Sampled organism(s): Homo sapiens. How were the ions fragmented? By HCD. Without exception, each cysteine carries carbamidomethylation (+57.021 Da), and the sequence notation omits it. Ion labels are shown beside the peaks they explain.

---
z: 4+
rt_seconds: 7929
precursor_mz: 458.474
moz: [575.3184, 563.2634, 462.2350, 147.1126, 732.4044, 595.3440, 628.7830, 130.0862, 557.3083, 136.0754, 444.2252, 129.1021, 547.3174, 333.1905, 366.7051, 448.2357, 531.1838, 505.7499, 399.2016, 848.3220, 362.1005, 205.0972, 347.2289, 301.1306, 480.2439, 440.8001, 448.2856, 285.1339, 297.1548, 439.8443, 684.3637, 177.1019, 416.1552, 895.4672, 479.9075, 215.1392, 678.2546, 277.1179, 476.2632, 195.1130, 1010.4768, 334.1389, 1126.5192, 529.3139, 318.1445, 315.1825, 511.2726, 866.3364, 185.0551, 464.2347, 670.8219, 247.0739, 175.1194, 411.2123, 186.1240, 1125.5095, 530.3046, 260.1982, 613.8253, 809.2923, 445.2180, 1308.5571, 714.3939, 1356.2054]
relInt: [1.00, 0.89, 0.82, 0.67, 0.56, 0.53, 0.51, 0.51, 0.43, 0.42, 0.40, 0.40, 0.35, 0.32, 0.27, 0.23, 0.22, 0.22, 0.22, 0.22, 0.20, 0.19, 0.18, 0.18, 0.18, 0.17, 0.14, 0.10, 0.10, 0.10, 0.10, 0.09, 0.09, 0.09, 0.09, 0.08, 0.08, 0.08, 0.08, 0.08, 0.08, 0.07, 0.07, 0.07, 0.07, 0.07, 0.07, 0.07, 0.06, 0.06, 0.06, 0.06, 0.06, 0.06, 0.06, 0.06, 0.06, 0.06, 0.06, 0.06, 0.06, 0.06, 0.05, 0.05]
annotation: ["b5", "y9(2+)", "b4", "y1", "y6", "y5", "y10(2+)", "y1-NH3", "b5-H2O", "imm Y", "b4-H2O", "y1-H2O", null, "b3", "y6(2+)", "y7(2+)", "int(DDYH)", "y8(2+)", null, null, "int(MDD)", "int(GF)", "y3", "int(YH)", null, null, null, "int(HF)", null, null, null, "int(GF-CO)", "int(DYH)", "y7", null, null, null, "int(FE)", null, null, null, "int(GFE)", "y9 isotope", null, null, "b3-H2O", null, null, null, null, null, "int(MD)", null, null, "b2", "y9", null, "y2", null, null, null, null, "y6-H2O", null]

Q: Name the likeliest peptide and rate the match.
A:
1) KGFELMDDYHFTSIK, probability 0.99